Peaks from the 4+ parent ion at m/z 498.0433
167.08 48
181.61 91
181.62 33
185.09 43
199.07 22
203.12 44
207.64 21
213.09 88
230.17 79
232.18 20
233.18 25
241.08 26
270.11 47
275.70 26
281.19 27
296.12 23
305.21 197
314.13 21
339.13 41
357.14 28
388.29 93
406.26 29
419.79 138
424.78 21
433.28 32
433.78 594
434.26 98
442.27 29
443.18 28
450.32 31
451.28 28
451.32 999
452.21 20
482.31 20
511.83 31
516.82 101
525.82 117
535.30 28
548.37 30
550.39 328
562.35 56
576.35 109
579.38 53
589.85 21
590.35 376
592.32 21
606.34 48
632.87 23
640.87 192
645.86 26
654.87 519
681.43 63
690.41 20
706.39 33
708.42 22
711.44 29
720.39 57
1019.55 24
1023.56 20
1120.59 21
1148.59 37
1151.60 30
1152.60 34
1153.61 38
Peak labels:
mz,ion
451.32,y1
550.39,y2
275.70,y2(2+)
681.43,y3
434.26,b1
433.78,b2(2+)
482.31,b3(2+)
525.82,b4(2+)
590.35,b5(2+)
654.87,b6(2+)
720.39,b7(2+)
424.78,b2-H2O(2+)
516.82,b4-H2O(2+)
645.86,b6-H2O(2+)
406.26,a1
167.08,PS-H2O internal
185.09,PS internal
296.12,PSE-H2O internal
314.13,PSE internal
443.18,PSEE internal
305.21,intact tag
Top hit: [TMTpro]-EK[TMTpro]PSEEMVK[TMTpro]
Probability: 0.99
PTMs: a TMTpro tag on the N-terminus, a TMTpro tag on K2 and a TMTpro tag on K9
Chemical formula: C69[13C]21H152N14[15N]6O26S
Monoisotopic mass: 1988.1434 Da
Explained intensity: 66%
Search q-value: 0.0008
Source protein: Integrator complex subunit 3 (INTS3, Q68E01)
Neutral mass: 1988.144 Da

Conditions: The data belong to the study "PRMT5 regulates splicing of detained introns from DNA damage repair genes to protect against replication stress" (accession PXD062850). The sample originates from Homo sapiens. Conditions of this sample: material: Merkel cell carcinoma cells. The protein sample was treated with trypsin for digestion. The instrument was Orbitrap Eclipse, and the fragmentation method was HCD.